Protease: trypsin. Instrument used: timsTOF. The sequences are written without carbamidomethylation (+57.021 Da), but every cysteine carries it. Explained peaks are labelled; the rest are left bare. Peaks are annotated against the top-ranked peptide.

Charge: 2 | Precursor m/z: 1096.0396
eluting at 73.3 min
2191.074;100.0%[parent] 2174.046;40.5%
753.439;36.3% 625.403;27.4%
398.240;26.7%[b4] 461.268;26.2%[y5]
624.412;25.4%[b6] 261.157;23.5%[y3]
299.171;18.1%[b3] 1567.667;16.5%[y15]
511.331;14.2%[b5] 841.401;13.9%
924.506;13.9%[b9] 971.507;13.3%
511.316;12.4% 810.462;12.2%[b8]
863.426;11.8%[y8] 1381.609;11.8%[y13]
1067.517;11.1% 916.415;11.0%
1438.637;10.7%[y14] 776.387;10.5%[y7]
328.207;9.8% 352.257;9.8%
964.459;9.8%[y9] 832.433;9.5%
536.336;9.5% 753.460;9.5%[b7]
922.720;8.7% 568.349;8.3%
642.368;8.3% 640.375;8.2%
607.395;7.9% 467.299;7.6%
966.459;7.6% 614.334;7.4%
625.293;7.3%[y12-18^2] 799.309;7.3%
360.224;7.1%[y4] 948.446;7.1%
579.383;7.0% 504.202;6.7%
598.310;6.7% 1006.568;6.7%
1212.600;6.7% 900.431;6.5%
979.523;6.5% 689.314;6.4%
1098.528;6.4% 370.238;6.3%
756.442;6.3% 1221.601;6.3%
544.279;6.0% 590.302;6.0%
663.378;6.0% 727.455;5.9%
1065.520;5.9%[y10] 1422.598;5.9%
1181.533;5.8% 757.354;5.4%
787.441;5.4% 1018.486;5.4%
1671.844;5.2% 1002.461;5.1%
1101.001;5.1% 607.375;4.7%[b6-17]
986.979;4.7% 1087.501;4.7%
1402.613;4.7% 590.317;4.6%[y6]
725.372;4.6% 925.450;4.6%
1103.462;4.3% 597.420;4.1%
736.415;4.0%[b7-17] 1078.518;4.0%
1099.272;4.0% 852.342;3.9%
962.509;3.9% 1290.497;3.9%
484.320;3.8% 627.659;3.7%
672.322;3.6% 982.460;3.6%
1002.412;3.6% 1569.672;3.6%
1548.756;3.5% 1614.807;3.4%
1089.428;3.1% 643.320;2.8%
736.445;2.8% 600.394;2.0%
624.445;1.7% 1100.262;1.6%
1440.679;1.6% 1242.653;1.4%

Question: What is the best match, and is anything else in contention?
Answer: AINVLLEGNSDTTSWETVGGK
Posterior probability: 99%